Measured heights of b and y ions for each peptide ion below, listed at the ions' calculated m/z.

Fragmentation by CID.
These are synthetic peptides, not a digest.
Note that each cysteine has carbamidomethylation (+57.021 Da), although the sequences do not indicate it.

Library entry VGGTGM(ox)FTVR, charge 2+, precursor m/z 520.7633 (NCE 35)
> 941.451[41] (y9)
> 884.429[34] (y8)
> 866.408[11] (b9)
> 827.408[19] (y7)
> 767.339[4] (b8)
> 726.360[100] (y6)
> 669.339[20] (y5)
> 666.292[6] (b7)
> 471.229[56] (y9^2+)
> 442.718[74] (y8^2+)
> 414.208[21] (y7^2+)
> 375.235[25] (y3)
> 372.188[2] (b5)
> 363.684[7] (y6^2+)
> 335.173[1] (y5^2+)
> 315.166[14] (b4)
> 274.187[16] (y2)
> 214.119[8] (b3)
> 175.119[15] (y1)
> 157.097[6] (b2)

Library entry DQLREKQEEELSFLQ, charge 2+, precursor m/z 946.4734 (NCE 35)
> 1745.870[5] (b14)
> 1648.854[3] (y13)
> 1632.786[7] (b13)
> 1535.770[2] (y12)
> 1485.718[16] (b12)
> 1398.686[47] (b11)
> 1379.669[3] (y11)
> 1285.602[39] (b10)
> 1250.626[6] (y10)
> 1156.559[36] (b9)
> 1122.531[10] (y9)
> 1027.517[31] (b8)
> 994.473[6] (y8)
> 898.474[28] (b7)
> 888.960[73] (y14^2+)
> 873.439[100] (b14^2+)
> 865.430[13] (y7)
> 824.931[13] (y13^2+)
> 816.897[91] (b13^2+)
> 770.416[33] (b6)
> 768.389[9] (y12^2+)
> 743.363[27] (b12^2+)
> 736.388[10] (y6)
> 699.847[22] (b11^2+)
> 690.338[9] (y11^2+)
> 643.305[15] (b10^2+)
> 642.321[23] (b5)
> 625.817[4] (y10^2+)
> 607.345[7] (y5)
> 578.783[4] (b9^2+)
> 514.262[5] (b8^2+)
> 513.278[17] (b4)
> 494.261[6] (y4)
> 449.741[3] (b7^2+)
> 407.229[4] (y3)
> 357.177[3] (b3)

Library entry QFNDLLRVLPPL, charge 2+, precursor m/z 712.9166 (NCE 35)
> 1099.626[100] (b9)
> 986.542[4] (b8)
> 887.473[1] (b7)
> 807.545[1] (y7)
> 694.461[10] (y6)
> 648.887[4] (y11^2+)
> 647.369[3] (b11^2+)
> 618.288[2] (b5)
> 598.843[8] (b10^2+)
> 550.317[4] (b9^2+)
> 538.360[2] (y5)
> 493.775[2] (b8^2+)
> 439.292[2] (y4)
> 326.207[63] (y3)
> 229.155[8] (y2)